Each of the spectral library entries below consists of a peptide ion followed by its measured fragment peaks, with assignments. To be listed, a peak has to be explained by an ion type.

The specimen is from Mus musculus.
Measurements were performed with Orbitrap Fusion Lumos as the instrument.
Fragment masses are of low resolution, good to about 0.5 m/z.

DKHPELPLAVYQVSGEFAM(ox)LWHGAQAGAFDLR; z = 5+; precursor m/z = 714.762
(120.23,141) Imm-F
(136.07,781) Imm-Y
(159.11,156) Imm-W
(175.17,203) y1
(227.09,146) b2-NH3
(288.20,1000) y2
(381.21,150) b3
(403.19,188) y3
(409.44,191) b7²⁺
(501.31,476) b9²⁺
(550.59,413) b10²⁺ or y4
(571.69,366) y11²⁺
(621.21,163) y5
(632.38,130) b11²⁺
(678.33,317) y6
(679.27,162) y6 13C
(696.56,242) b12²⁺
(720.22,288) b6
(749.43,150) y7
(877.43,136) y8
(1001.51,424) b9
(1002.51,254) b9 13C
(1005.39,438) y10
(1006.38,179) y10 13C
(1040.67,169) y19²⁺
(1100.54,251) b10
(1142.62,637) y11
(1143.47,178) y11 13C
(1328.55,207) y12
How sure: very strong

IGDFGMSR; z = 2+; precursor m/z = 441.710
(143.13,174) a2
(157.14,166) y1-H2O
(158.06,269) y1-NH3
(171.09,367) b2
(175.13,581) y1
(245.16,435) y2-NH3
(262.18,119) y2
(268.14,122) b3-H2O
(286.19,255) b3
(376.13,145) y3-NH3 or y7-H2O²⁺
(393.23,122) y3
(450.24,470) y4
(580.22,121) y5-NH3
(597.27,1000) y5
(598.23,319) y5 13C
(712.30,222) y6
(713.27,135) y6 13C
(769.30,740) y7
(770.38,385) y7 13C
How sure: strong

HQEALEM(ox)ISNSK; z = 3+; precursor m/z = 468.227
(129.12,710) y1-H2O
(147.14,469) y1
(216.09,293) y2-H2O
(234.12,657) y2
(266.18,845) b2
(331.14,314) y3-NH3
(348.21,384) y3 or y6²⁺
(395.26,1000) b3
(428.06,309) b7²⁺
(435.18,760) y4
(466.16,825) b4
(548.27,545) y5
(579.21,547) b5
How sure: very strong

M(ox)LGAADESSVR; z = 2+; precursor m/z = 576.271
(175.19,700) y1
(233.18,1000) a2
(261.14,345) b2
(274.21,75) y2
(290.19,417) a3
(318.19,181) b3
(361.24,105) y3
(389.26,123) b4
(448.28,204) y4
(559.27,184) y5-H2O
(692.32,296) y6
(693.20,97) y6 13C
(763.38,308) y7
(764.22,130) y7 13C
(834.42,182) y8
(835.40,77) y8 13C
(874.31,75) y9-NH3
(891.39,940) y9
(892.32,415) y9 13C
(1004.56,153) y10
How sure: very strong

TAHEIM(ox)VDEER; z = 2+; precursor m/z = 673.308
(158.04,252) y1-NH3
(175.06,934) y1
(292.05,466) b3-H2O
(304.19,601) y2
(310.11,664) b3
(411.24,421) a4
(433.25,1000) y3
(439.18,637) b4
(548.15,342) y4
(587.43,428) y9²⁺
(647.31,377) y5
(907.36,309) y7
(1036.40,307) y8
How sure: very strong

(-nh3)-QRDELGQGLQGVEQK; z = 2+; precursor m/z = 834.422
(129.13,996) y1-H2O
(147.09,511) y1
(240.18,569) a2
(257.09,514) y2-H2O
(258.13,1000) y2-NH3
(268.16,216) b2
(275.18,238) y2
(383.17,282) b3
(386.24,552) y3-H2O
(484.18,209) a4
(495.12,310) b4-NH3
(512.25,310) b4
(560.33,293) y5
(583.48,345) b11²⁺
(625.30,361) b5
(671.42,274) y6-NH3
(682.31,317) b6
(782.38,185) a7
(810.32,354) b7
(867.44,760) b8
(980.48,399) b9
(1080.57,323) a10
(1108.55,411) b10
(1109.53,254) b10 13C
(1165.53,746) b11
(1166.56,359) b11 13C
(1264.68,343) b12
(1393.73,478) b13
(1394.66,329) b13 13C
How sure: very strong